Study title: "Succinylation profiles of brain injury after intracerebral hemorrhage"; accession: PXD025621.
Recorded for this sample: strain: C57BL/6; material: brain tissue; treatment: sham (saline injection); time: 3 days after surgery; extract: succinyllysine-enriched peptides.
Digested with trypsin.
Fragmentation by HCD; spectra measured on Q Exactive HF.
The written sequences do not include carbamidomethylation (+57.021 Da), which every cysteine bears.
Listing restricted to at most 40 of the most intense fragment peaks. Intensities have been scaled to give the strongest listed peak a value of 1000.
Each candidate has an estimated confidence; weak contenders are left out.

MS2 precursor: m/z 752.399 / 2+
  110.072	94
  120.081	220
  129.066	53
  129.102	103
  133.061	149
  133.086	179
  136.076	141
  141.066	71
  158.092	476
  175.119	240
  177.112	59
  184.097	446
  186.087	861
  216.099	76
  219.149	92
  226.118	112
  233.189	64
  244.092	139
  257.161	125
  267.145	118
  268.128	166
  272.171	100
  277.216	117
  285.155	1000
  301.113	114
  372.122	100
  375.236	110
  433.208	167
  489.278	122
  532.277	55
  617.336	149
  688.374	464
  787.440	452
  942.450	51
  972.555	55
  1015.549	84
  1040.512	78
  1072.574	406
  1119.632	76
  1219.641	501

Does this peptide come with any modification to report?
Reportable modification: yes; succinylation on K6.

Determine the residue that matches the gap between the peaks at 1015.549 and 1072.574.
Observed 57.025, residue mass 57.021, matched to glycine (G).

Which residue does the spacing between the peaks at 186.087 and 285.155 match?
The two peaks differ by 99.068; this matches valine (V), residue mass 99.068.

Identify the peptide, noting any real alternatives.
NAVFGK[Succinyl]VAQNSIR
ID confidence: 0.99
Lower-ranked matches: n/a

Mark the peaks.
120.081: immonium F | 158.092: a2 | 175.119: y1 | 186.087: b2 | 257.161: a3 | 267.145: b3-H2O | 268.128: b3-NH3 | 285.155: b3 | 375.236: y3 | 433.208: FGK[Succinyl] internal | 489.278: y4 | 532.277: VFGK[Succinyl] internal | 617.336: y5 | 688.374: y6 | 787.440: y7 | 1015.549: y8 | 1072.574: y9 | 1219.641: y10

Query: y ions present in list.
y1, y3, y4, y5, y6, y7, y8, y9 and y10.

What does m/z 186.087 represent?
At m/z 186.087 the ion is b2, which denotes the first 2 residues (NA), charge 1+.